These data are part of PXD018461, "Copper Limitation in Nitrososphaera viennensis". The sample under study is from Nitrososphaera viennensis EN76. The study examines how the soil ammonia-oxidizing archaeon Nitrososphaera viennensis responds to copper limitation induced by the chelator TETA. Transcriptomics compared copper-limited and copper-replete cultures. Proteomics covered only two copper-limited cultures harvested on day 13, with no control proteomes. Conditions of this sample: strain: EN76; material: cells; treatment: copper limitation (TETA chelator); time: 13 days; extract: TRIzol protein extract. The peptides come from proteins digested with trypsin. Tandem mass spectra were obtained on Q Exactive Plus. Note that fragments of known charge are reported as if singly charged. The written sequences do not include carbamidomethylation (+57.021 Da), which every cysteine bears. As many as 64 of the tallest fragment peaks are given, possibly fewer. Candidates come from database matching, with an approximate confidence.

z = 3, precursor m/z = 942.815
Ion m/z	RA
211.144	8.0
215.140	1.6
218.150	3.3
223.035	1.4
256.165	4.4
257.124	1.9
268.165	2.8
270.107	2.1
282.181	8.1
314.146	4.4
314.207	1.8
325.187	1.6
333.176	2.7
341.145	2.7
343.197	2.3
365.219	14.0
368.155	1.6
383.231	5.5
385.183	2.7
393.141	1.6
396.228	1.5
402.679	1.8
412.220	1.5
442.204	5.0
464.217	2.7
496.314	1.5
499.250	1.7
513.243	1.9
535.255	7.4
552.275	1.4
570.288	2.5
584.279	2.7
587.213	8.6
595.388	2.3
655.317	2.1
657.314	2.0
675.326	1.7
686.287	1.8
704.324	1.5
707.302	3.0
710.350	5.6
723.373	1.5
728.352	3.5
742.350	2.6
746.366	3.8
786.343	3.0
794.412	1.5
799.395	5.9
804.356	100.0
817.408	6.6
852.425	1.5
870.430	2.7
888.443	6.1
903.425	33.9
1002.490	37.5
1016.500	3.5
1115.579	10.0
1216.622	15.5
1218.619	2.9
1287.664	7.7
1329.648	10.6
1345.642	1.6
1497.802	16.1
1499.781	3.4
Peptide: ALASSSASAAAGAGQQPLATLVVPGDAMDAK
Match confidence: 0.99
Chemical formula: C119H200N34O43S
Calculated monoisotopic mass: 2825.4229 Da
Intensity explained: 85%
Backbone bonds with an ion: 19 of 30
From protein: Putative anaerobic ribonucleoside-triphosphate reductase (NVIE_020280, A0A060HM85)
Fragment assignments:
211.144	int. PL
215.140	int. TL
218.150	y2
256.165	b3
257.124	int. QQ
270.107	int. PGD
282.181	int. PLA
314.146	int. GQQ
314.207	int. TLV
325.187	b4-H2O
333.176	y3
341.145	int. PGDA
343.197	b4
383.231	int. PLAT
385.183	int. AGQQ
402.679	y8++
412.220	b5-H2O
464.217	y4
496.314	int. PLATL
499.250	b6-H2O
535.255	y5
570.288	b7-H2O
587.213	int. PGDAMD
657.314	b8-H2O
675.326	b8
707.302	y7
728.352	b9-H2O
746.366	b9
786.343	y8-H2O
799.395	b10-H2O
804.356	y8
817.408	b10
870.430	b11-H2O
888.443	b11
903.425	y9
1002.490	y10
1016.500	b13
1115.579	y11
1216.622	y12
1287.664	y13
1329.648	b16
1497.802	y15